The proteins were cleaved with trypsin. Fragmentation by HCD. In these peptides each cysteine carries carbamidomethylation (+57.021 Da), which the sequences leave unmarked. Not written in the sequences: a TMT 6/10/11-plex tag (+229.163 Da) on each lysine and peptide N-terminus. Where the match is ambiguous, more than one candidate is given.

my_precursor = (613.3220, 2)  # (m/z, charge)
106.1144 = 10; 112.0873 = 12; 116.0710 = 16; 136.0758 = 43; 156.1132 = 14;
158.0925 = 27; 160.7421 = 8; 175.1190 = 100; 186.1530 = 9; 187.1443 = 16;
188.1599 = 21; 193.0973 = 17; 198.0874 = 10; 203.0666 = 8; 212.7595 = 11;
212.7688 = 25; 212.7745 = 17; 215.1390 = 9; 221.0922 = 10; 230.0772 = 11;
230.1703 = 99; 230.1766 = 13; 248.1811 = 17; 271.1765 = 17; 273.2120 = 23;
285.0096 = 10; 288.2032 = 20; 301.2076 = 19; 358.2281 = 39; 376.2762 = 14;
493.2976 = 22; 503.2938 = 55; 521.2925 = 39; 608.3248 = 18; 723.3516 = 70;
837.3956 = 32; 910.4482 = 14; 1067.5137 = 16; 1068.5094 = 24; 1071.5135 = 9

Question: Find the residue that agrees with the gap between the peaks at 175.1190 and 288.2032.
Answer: That is a gap of 113.0842, so it matches leucine or isoleucine (L/I) (residue mass 113.0841).

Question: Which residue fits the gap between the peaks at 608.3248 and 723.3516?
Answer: Delta = 115.0268; match: aspartate (D) (residue mass 115.0269).

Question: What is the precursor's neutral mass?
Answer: With 1.00728 as the proton mass, (m/z − 1.00728) × 2 = 1224.629 Da.

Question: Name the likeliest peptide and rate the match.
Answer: AGYSDNTIR - 99%

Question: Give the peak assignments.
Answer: imm(R-NH3) (112.09), imm(Y) (136.08), y1-NH3 (158.09), y1 (175.12), int TI-CO (187.14), int GY-CO (193.10), int SD (203.07), int TI (215.14), int GY (221.09), int DN (230.08), cleaved tag (230.17), y2-NH3 (271.18), a1 (273.21), y2 (288.20), b1 (301.21), b2 (358.23), a3 (493.30), y4 (503.29), b3 (521.29), b4 (608.32), b5 (723.35), b6 (837.40)